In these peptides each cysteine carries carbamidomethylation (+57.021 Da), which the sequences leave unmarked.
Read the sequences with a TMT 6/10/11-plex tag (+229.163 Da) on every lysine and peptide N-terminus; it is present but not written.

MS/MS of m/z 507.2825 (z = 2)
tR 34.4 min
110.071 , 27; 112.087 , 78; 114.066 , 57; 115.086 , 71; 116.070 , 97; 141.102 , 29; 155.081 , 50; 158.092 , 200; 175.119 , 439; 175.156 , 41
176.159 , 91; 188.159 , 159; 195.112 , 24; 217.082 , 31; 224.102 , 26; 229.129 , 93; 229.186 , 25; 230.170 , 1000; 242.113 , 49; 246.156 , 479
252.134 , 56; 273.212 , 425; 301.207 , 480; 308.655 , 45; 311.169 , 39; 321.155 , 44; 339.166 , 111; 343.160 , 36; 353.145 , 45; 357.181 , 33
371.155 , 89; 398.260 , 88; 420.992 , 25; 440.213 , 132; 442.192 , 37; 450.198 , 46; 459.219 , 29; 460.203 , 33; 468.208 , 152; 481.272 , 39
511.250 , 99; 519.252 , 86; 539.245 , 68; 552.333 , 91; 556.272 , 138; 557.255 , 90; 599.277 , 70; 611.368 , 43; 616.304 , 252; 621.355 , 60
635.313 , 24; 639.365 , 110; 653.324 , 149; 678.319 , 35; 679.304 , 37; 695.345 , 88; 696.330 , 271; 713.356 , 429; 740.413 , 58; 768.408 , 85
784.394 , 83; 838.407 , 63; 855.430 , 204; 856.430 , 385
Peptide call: APPGSEAR [99%]
Mods: only the fixed ones | Molecular formula: C40[13C]4H73N12[15N]O14 | Precursor error: -0.0 ppm | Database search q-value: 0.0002 | Protein match: Protein-S-isoprenylcysteine O-methyltransferase (ICMT, O60725) | Measured neutral mass: 1012.550 Da
Interpreted peaks: imm(R-NH3) = 112.09, internal-PG = 155.08, y(1)-NH3 = 158.09, y(1) = 175.12, internal-PP = 195.11, internal-SE = 217.08, internal-PGS-H2O = 224.10, y(2)-NH3 = 229.13, whole tag = 230.17, internal-PGS = 242.11, y(2) = 246.16, internal-PPG = 252.13, a(1) = 273.21, b(1) = 301.21, y(6)++ = 308.66, internal-PPGS = 339.17, y(7)++ = 357.18, internal-PGSE = 371.16, b(2) = 398.26, internal-PGSEA = 442.19, internal-PPGSE = 468.21, y(5) = 519.25, internal-PPGSEA = 539.25, b(4) = 552.33, y(6)-NH3 = 599.28, a(5) = 611.37, y(6) = 616.30, b(5)-H2O = 621.36, b(5) = 639.37, y(7)-H2O = 695.35, y(7)-NH3 = 696.33, y(7) = 713.36, a(6) = 740.41, b(6) = 768.41

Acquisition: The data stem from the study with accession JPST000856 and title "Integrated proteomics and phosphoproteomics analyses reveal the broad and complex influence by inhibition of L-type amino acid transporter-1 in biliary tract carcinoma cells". The sample was taken from Homo sapiens. The digest was prepared with trypsin. Instrument of acquisition: Q Exactive.